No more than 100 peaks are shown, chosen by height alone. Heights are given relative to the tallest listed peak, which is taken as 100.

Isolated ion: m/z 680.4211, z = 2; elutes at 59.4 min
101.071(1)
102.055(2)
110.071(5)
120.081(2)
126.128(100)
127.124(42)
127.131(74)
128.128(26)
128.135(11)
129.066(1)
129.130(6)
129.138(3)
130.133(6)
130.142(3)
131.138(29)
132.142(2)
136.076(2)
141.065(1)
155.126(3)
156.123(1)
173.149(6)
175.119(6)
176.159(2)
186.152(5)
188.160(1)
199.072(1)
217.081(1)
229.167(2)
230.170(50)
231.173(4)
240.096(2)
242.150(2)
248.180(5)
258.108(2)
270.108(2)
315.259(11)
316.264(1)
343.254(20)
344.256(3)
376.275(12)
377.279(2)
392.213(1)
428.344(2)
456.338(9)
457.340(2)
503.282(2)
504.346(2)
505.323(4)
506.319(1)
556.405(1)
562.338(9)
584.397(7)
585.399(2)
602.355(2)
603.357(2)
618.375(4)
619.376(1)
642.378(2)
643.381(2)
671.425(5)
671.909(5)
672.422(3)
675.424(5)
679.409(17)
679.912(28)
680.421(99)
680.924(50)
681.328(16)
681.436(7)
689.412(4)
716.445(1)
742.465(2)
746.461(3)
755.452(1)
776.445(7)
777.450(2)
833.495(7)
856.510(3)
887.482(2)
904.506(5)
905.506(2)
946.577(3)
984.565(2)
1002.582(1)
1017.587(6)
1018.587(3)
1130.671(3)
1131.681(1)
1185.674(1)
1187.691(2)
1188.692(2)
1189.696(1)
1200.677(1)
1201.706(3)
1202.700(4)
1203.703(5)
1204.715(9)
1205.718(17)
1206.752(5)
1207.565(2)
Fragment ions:
101.071 → immonium Q
126.128 → reporter
127.124 → reporter
127.131 → reporter
128.128 → reporter
128.135 → reporter
129.130 → reporter
129.138 → reporter
130.133 → reporter
130.142 → reporter
131.138 → reporter
132.142 → reporter M+1
230.170 → tag ion
231.173 → tag ion M+1
315.259 → a1+
316.264 → a1+ M+1
343.254 → b1+
344.256 → b1+ M+1
376.275 → y1+
377.279 → y1+ M+1
428.344 → a2+
456.338 → b2+
457.340 → b2+ M+1
556.405 → a3+
584.397 → b3+
585.399 → b3+ M+1
618.375 → y3+
619.376 → y3+ M+1
671.425 → b4+
671.909 → p-NH3++
680.421 → p++
680.924 → p++ M+1
689.412 → y4+
742.465 → b5+
776.445 → y5+
777.450 → y5+ M+1
856.510 → b6+
887.482 → y6-NH3+
904.506 → y6+
905.506 → y6+ M+1
984.565 → b7+
1017.587 → y7+
1018.587 → y7+ M+1
Potential peptides:
1. (+229.16)-LLQSANQK(+229.16) [confident]
PTMs: a TMT 6/10/11-plex tag on the N-terminus and a TMT 6/10/11-plex tag on K8; Molecular formula: C54[13C]8H108N14[15N]2O17; Monoisotopic mass: 1358.8287 Da; Error: -0.8 ppm; Matched intensity: 73%; Bonds covered: 7 of 7; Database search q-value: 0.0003; Organism: Canis lupus; Neutral mass: 1358.828 Da; Stretches of unproven order: none

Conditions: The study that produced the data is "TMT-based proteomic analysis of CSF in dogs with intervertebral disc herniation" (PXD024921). Sample organism: Canis lupus familiaris. Conditions of this sample: material: cerebrospinal fluid; multiplexed groups: intervertebral disc herniation and healthy control, with pooled internal standard. The digest was prepared with trypsin. For these measurements the instrument was Q Exactive Plus.